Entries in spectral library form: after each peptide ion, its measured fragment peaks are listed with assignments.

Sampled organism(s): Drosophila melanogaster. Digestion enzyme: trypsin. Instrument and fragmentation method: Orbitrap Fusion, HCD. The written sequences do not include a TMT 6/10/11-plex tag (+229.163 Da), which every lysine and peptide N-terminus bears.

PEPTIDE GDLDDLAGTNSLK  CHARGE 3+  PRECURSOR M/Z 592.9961
-----
- 141.066  13 [int. GT-H2O]
- 159.076  17 [int. GT]
- 202.082  22 [int. NS]
- 216.098  16 [int. TN]
- 230.170  113 [tag ion]
- 231.061  15 [int. DD]
- 248.180  13
- 255.108  18
- 285.009  18
- 342.140  14
- 355.069  24
- 376.275  415 [y1]
- 402.218  83 [b2]
- 410.203  15
- 489.359  194 [y2]
- 515.302  69 [b3]
- 558.380  19 [y3-H2O]
- 576.391  194 [y3]
- 586.375  15
- 630.329  143 [b4]
- 672.424  15 [y4-H2O]
- 673.371  32
- 673.407  47 [y4-NH3]
- 690.434  127 [y4]
- 727.345  20 [b5-H2O]
- 744.352  23
- 745.356  999 [b5]
- 791.482  23 [y5]
- 813.465  20
- 830.445  31 [a6]
- 830.492  35 [y6-H2O]
- 831.479  29 [y6-NH3]
- 848.503  69 [y6]
- 858.440  216 [b6]
- 901.481  23 [a7]
- 901.530  14 [y7-H2O]
- 919.540  19 [y7]
- 929.477  115 [b7]
- 986.498  60 [b8]
- 1069.534  13 [b9-H2O]
-----
Estimated confidence: 99%